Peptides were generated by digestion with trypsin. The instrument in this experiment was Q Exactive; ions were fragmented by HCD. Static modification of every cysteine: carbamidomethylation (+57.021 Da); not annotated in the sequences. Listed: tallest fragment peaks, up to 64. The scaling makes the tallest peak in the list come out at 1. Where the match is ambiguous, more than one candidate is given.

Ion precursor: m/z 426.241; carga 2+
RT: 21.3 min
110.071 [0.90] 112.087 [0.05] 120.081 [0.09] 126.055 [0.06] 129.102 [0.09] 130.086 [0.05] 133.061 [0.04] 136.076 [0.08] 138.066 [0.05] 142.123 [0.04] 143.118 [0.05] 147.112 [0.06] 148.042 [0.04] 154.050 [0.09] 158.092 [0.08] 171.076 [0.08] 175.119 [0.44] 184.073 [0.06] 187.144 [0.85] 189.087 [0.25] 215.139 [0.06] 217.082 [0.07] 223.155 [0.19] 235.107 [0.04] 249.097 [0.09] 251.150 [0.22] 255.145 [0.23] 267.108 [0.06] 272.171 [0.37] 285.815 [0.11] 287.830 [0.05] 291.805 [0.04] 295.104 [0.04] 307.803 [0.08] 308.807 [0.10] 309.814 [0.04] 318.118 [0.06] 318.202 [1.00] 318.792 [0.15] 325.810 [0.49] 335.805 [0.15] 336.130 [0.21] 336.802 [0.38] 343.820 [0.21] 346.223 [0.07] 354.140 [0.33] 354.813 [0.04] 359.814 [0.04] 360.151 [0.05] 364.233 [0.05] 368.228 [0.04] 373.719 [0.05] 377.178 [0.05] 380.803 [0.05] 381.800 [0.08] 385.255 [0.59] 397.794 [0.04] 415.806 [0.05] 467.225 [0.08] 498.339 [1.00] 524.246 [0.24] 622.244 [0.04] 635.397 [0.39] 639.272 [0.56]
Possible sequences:
1. (ac)-SSHLPIR (confidence 90%)
Share of listed intensity explained: 50%
Cleavages seen: 4 of 6
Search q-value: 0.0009
Observed mass: 850.467 Da
Peaks accounted for:
110.071: imm. H
112.087: imm. R-NH3
158.092: y1-NH3
175.119: y1
189.087: a2
217.082: b2
223.155: internal HL-CO
251.150: internal HL
318.202: y5²⁺
336.130: b3-H2O
354.140: b3
368.228: y3-NH3
385.255: y3
467.225: b4
498.339: y4
635.397: y5